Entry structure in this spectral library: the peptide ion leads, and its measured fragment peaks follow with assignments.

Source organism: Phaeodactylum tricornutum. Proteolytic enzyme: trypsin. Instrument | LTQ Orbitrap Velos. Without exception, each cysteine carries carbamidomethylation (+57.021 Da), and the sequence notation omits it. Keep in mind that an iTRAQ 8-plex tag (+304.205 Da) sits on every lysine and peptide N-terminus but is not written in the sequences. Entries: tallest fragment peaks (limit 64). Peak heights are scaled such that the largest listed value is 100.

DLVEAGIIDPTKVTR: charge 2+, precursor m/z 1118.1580
139.086   1%
141.094   2%
143.101   2%
145.108   3%
147.109   3%
149.116   2%
163.111   1%
175.119   5% = y1
201.184   8%
203.183   4%
205.190   3%
219.194   4%
221.194   2%
223.201   2%
276.169   1% = y2
305.209   3% = whole tag
322.240   1%
375.233   2% = y3
386.212   1%
395.211   2%
413.221   1%
419.232   3%
420.236   66% = b1
451.295   2%
505.325   9% = a2
533.320   25% = b2
604.392   5% = a3
631.401   3% = internal PTK
632.388   16% = b3
701.432   4%
730.476   2% = internal PTKV
733.433   3% = a4
761.429   14% = b4
807.521   2% = y4
831.522   1% = internal PTKVT
832.465   6% = b5
848.561   1%
849.536   2%
889.487   10% = b6
945.595   3%
961.603   7%
974.577   2% = a7
987.622   3% = y6-H2O
988.606   13% = y6-NH3
1002.570   4% = b7
1004.634   3%
1005.632   100% = y6
1011.538   4%
1037.521   3%
1054.548   4%
1120.662   4% = y7
1230.689   4% = b9
1233.736   4% = y8
1234.762   2%
1346.820   2% = y9
1347.844   1%
1403.846   7% = y10
1474.884   6% = y11
1586.925   2%
1603.926   7% = y12
1703.009   4% = y13
1816.071   3% = y14
1931.093   4%
1933.082   1%
Certainty: 99%

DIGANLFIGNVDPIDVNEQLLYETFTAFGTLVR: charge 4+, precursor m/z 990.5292
136.075   14% = imm Y
175.119   14% = y1
244.093   10% = internal NE
254.059   7%
274.185   8% = y2
293.110   9% = internal YE
326.173   15%
331.190   7%
355.250   8%
386.166   14% = internal GNVD
420.237   13% = b1
444.757   54%
445.252   9%
488.318   12% = y4
518.290   38%
533.314   9% = b2
540.258   11%
545.338   36% = y5
574.830   16%
586.239   7%
646.759   7%
692.404   45% = y6
709.898   69%
763.448   40% = y7
775.419   46% = b5
793.516   8%
803.840   8%
862.399   7%
864.494   60% = y8
868.402   7%
888.506   75% = b6
909.471   15%
911.403   9%
970.018   9%
976.886   8%
1011.559   37% = y9
1022.559   14%
1035.574   100% = b7
1079.201   9%
1104.776   9%
1112.612   49% = y10
1114.625   8%
1138.538   10%
1143.654   7%
1144.658   7%
1147.590   9%
1148.657   54% = b8
1186.640   9%
1205.665   24% = b9
1213.670   11%
1241.657   36% = y11
1243.680   10%
1271.659   15%
1300.606   11%
1319.722   18% = b10
1404.711   65% = y12
1406.731   17%
1418.779   18% = b11
1419.818   10%
1517.795   29% = y13
1533.765   20%
1534.814   16%
1535.771   9%
1630.896   14% = b13
Certainty: 99%

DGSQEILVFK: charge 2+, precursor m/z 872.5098
102.055   7% = imm E
110.071   9%
129.102   6%
136.075   14%
139.087   7%
141.094   11%
141.100   11%
143.101   12%
145.108   19%
147.108   11%
149.116   12%
157.097   15%
158.082   8%
159.103   11%
161.110   19%
162.095   7%
163.110   10%
165.117   7%
170.101   6%
172.071   10%
175.119   35%
201.184   71%
203.183   29%
205.190   31%
215.122   5%
219.194   47%
221.194   14%
223.200   15%
233.131   8%
243.133   5% = internal EI
258.108   6% = internal QE
259.094   5%
285.156   8%
305.207   15%
380.199   8%
382.144   6%
414.197   7%
418.298   6%
420.237   61% = b1
451.315   41% = y1
458.311   6%
477.259   13% = b2
517.189   6%
536.298   6% = a3
564.289   18% = b3
598.385   27% = y2
603.206   5%
664.352   8% = a4
674.348   6%
692.349   29% = b4
697.449   6% = y3
793.396   19% = a5
803.382   5% = b5-H2O
810.549   8%
821.390   100% = b5
828.497   17%
829.490   8%
854.476   15%
906.472   11%
934.474   58% = b6
1019.564   7% = a7
1047.557   51% = b7
1146.635   16% = b8
1439.815   10%
Certainty: 99%

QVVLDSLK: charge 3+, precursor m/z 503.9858
110.071   5%
139.087   5%
141.095   5%
143.101   8%
145.108   6%
147.109   5%
149.117   4%
153.109   8%
157.097   5%
161.111   4%
173.129   6% = internal SL-CO
175.118   4%
201.123   5% = internal SL
201.184   15%
203.183   8%
205.191   5%
214.118   4%
217.137   7%
219.194   24%
221.194   11%
223.201   7%
229.119   8% = internal LD
266.672   10%
298.140   6%
305.209   16% = whole tag
316.206   9%
369.257   5%
376.245   8%
404.275   5%
404.775   9%
418.294   9%
420.236   43%
432.263   4%
433.269   61% = b1
450.313   6%
451.315   100% = y1
464.311   4%
478.309   12%
489.337   4%
519.304   11%
527.839   7%
531.335   5%
532.337   82% = b2
534.355   6%
550.386   7%
564.399   17% = y2
584.864   20%
590.851   23%
631.405   48% = b3
633.349   27%
637.417   4%
640.386   20%
640.887   21%
651.432   19% = y3
689.921   6%
732.414   4%
744.491   7% = b4
766.458   25% = y4
859.515   11% = b5
861.523   4% = y5-H2O
877.519   6%
879.542   17% = y5
928.544   10% = b6-H2O
946.553   9% = b6
Certainty: 99%

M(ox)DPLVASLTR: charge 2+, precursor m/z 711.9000
110.071   21%
129.102   3%
139.086   5%
141.095   6%
143.101   8%
145.107   11%
147.109   8%
149.117   5%
157.097   9%
159.104   7%
161.110   9%
163.111   7%
165.117   3%
175.119   25% = y1
201.184   36%
203.183   18%
205.190   13%
211.145   7%
219.194   22%
221.194   11%
223.201   8%
259.141   7% = y2-NH3
276.167   4% = y2
304.225   4%
305.210   16% = whole tag
310.212   4% = internal PLV
376.247   15%
388.248   12%
404.277   7%
433.268   9%
434.253   7%
449.262   6%
451.318   8%
452.243   6% = b1
468.272   5%
476.283   4% = y4
503.274   30% = b2-CH4SO
547.318   9% = y5
552.344   6%
563.317   3%
567.269   8% = b2
571.423   3%
598.344   3%
646.389   7% = y6
679.899   14% = p-CH4SO²⁺
693.333   11%
700.395   4%
704.383   4%
777.408   5% = b4
812.484   4% = b5-CH4SO
813.481   4%
821.419   3%
838.511   5% = y8-H2O
839.501   4% = y8-NH3
854.509   7%
856.524   100% = y8
895.551   4%
971.548   10% = y9
986.569   4%
1028.585   3%
1054.589   24%
1115.602   5%
1212.685   4%
1214.673   4%
Certainty: 99%

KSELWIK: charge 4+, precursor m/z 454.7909
102.054   2% = imm E
110.071   2%
129.102   2%
130.065   11%
143.100   3%
145.109   4%
147.110   3%
153.109   7%
157.097   3%
158.056   3%
158.081   2%
159.092   57% = imm W
161.111   3%
162.095   3%
163.098   4%
175.119   2%
187.086   9%
201.183   6%
203.183   3%
219.194   11%
221.194   5%
223.201   2%
272.176   6% = internal LW-CO
274.686   2%
282.704   5% = y2²⁺
285.213   5%
300.168   2% = internal LW
305.209   8% = whole tag
312.526   3%
318.533   2%
344.135   6%
367.230   4% = y3-NH3²⁺
369.257   11% = b1²⁺
375.744   2% = y3²⁺
388.280   2%
404.274   3%
408.924   3%
412.195   2%
412.771   4% = b2²⁺
418.257   4%
418.587   5%
433.917   6%
450.317   4%
451.316   100% = y1
463.298   6%
468.297   2% = b3-H2O²⁺
475.313   2%
476.795   6%
477.294   56% = b3²⁺
496.810   2% = y5²⁺
519.839   11%
524.835   3% = b4-H2O²⁺
533.337   10%
533.836   90% = b4²⁺
548.369   2%
562.347   8%
563.401   2%
564.399   38% = y2
604.883   7%
612.879   18%
618.890   3%
626.386   2%
626.875   33% = b5²⁺
750.482   8% = y3
Certainty: 99%